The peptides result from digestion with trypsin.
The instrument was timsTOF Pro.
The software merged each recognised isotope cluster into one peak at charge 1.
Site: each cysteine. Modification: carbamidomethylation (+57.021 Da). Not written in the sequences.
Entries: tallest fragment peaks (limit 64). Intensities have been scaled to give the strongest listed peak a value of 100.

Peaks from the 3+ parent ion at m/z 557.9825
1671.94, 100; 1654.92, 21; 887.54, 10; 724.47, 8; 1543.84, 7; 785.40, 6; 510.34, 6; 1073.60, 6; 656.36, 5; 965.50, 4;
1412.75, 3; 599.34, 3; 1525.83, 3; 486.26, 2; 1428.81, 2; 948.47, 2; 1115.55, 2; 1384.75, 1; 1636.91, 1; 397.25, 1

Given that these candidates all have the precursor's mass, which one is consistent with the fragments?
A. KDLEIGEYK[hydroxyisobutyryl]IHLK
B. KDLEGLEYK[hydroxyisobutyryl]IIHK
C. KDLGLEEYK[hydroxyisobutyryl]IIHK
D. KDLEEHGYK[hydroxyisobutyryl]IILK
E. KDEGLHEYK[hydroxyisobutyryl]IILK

Option A, KDLEIGEYK[hydroxyisobutyryl]IHLK. Matched b and y ions by option: 14 for A, 11 for B, 10 for C, 5 for D and 4 for E.

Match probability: 90%
Ion assignments:
m/z 397.25: y3
m/z 510.34: y4
m/z 724.47: y5
m/z 887.54: y6
m/z 1073.60: y8
m/z 1428.81: y11
m/z 1543.84: y12
m/z 486.26: b4
m/z 599.34: b5
m/z 656.36: b6
m/z 785.40: b7
m/z 948.47: b8
m/z 1412.75: b11
m/z 1525.83: b12
m/z 1384.75: a11
m/z 1671.94: p